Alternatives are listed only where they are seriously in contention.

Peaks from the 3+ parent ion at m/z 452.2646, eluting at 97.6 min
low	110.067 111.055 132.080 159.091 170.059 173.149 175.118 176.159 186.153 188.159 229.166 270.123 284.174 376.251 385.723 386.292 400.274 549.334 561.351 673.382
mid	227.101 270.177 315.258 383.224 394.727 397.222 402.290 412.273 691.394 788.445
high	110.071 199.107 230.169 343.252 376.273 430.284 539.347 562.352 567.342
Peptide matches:
1. (+229.16)-LSHPEWK(+229.16) - 0.99
Calculated mass: 1353.7811 Da
Explained intensity: 92%
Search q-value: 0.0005
From protein: Collagen alpha-2(I) chain (Col1a2, P02466)
Location: 1174-1180
Precursor neutral mass: 1353.772 Da
Order taken from the database: none
What each peak is: 110.071 is H immonium, 159.091 is W immonium, 199.107 is internal PE-CO, 227.101 is internal PE, 230.169 is intact tag, 284.174 is b_3++, 315.258 is a_1, 343.252 is b_1, 376.273 is y_1, 385.723 is y_4-H2O++, 394.727 is y_4++, 397.222 is b_5++, 402.290 is a_2, 412.273 is b_2-H2O, 430.284 is b_2, 539.347 is a_3, 549.334 is b_3-H2O, 562.352 is y_2, 567.342 is b_3, 673.382 is y_3-H2O, 691.394 is y_3, 788.445 is y_4

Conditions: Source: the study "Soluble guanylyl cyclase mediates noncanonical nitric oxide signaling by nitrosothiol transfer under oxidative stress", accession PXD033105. Species in the dataset: Mus musculus and Rattus norvegicus. Proteins digested with trypsin, TMT 10-plex labelled, pooled, high-pH RP fractionated; biotinylated (formerly S-nitrosated) peptides enriched by avidin affinity; nano-LC C18 on Orbitrap, data-dependent CID MS/MS. enzyme=trypsin. Acquisition was done on Q Exactive HF.